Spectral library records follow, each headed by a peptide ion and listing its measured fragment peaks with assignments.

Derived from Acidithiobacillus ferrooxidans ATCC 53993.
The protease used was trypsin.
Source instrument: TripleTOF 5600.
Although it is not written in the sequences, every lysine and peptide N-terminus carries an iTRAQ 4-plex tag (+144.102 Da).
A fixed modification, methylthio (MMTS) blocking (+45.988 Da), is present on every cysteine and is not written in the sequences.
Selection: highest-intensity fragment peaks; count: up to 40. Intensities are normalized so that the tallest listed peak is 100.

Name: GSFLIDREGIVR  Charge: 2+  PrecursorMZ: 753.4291
175.120 (6) = y1 | 261.167 (3) = a2 | 289.164 (3) = b2 | 408.234 (7) = a3 | 436.231 (10) = b3 | 444.295 (6) = y4
521.321 (4) = a4 | 549.316 (11) = b4 | 573.336 (5) = y5 | 662.402 (3) = b5 | 669.409 (3) | 687.416 (3)
712.411 (6) = y6-NH3 | 729.430 (8) | 729.435 (2) = y6 | 744.414 (3) = precursor-H2O^2+ | 777.426 (9) = b6 | 827.435 (4) = y7-NH3
897.526 (2) | 916.505 (2) = b7-NH3 | 940.516 (5) = y8-NH3 | 1010.598 (2) | 1034.570 (3) = a8 | 1053.605 (5) = y9-NH3
1062.586 (3) = b8 | 1102.578 (3) = b9-NH3 | 1119.579 (2) = b9 | 1200.675 (3) = y10-NH3 | 1204.694 (7) | 1232.664 (2)
1232.686 (4) = b10 | 1287.724 (3) = y11-NH3 | 1301.725 (4) | 1303.751 (10) = a11 | 1331.740 (6) = b11 | 1344.733 (11)
1348.785 (5) | 1445.812 (4) | 1488.823 (19) | 1505.847 (100) = precursor
Match confidence: confident, 99%